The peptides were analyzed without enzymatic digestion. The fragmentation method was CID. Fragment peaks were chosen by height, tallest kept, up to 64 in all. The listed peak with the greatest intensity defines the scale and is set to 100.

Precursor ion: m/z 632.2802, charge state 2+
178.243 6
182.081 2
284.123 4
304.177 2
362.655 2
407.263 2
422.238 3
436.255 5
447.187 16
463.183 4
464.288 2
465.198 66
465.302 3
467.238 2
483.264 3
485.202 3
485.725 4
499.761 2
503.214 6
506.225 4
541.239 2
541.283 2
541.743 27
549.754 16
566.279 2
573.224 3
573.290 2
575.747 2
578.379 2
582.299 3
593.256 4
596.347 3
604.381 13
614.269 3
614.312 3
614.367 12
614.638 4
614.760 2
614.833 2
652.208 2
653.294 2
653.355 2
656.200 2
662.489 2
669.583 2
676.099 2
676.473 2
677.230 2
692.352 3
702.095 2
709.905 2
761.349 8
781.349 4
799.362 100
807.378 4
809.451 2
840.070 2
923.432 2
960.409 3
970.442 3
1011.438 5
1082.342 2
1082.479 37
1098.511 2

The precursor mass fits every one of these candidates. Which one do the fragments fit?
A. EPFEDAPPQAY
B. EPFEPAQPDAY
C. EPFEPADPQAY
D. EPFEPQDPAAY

Chosen: B (EPFEPAQPDAY). b and y ions that find a matching peak: 5 for A, 8 for B, 6 for C and 5 for D.

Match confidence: very strong
Peak assignments: {"182.081": "y1", "284.123": "internal PDA", "447.187": "y4-H2O", "465.198": "y4", "485.202": "b4-H2O", "503.214": "b4", "593.256": "y5", "653.294": "b6-H2O", "761.349": "y7", "781.349": "b7-H2O", "799.362": "b7", "1011.438": "b9", "1082.479": "b10"}